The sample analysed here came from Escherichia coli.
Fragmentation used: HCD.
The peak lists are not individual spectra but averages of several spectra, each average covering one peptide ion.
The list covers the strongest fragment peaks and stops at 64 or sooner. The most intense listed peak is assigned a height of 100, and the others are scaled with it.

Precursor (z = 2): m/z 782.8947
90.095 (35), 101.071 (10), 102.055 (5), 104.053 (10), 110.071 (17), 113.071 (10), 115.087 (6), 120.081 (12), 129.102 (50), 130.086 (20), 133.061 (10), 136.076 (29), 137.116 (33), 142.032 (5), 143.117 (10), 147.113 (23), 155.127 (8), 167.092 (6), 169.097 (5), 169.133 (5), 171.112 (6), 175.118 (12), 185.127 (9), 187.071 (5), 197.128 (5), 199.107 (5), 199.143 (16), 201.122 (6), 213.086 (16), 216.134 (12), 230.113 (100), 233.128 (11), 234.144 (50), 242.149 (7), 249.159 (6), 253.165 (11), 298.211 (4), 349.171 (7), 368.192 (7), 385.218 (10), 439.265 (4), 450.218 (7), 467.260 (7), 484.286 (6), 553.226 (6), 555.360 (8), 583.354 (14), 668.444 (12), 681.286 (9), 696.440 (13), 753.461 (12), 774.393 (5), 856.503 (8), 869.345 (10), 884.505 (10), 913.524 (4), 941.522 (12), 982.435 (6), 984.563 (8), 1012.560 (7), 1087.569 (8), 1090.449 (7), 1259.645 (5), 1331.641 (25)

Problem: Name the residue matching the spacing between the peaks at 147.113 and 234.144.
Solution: The two peaks differ by 87.031; this matches serine (S), residue mass 87.032.

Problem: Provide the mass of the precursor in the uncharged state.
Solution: 1563.775 Da, the result of (m/z minus 1.00728) times 2.

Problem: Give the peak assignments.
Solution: 104.05 -> immonium M | 129.10 -> y1-H2O | 130.09 -> y1-NH3 | 147.11 -> y1 | 216.13 -> y2-H2O | 234.14 -> y2 | 253.17 -> b2-NH3 | 349.17 -> y3 | 368.19 -> b3-NH3 | 385.22 -> b3 | 450.22 -> y4 | 467.26 -> b4-NH3 | 484.29 -> b4 | 553.23 -> y5 | 555.36 -> a5 | 583.35 -> b5 | 668.44 -> a6 | 681.29 -> y7 | 696.44 -> b6 | 753.46 -> b7 | 856.50 -> a8 | 869.35 -> y9 | 884.51 -> b8 | 913.52 -> a9 | 941.52 -> b9 | 982.44 -> y10 | 984.56 -> a10 | 1012.56 -> b10 | 1331.64 -> b13

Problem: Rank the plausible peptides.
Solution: LRDVVIGMGACTDSK
Reliability: 0.99

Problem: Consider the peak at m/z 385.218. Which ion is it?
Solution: m/z: 385.218 | Ion: b3 | Description: the first 3 residues (LRD), charge 1+

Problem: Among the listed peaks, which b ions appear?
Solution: b3, b4, b5, b6, b7, b8, b9, b10 and b13.

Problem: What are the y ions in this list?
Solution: y1, y2, y3, y4, y5, y7, y9 and y10.

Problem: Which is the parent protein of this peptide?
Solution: Purine nucleoside phosphorylase DeoD-type (deoD, P0ABP8), residues 101 to 115.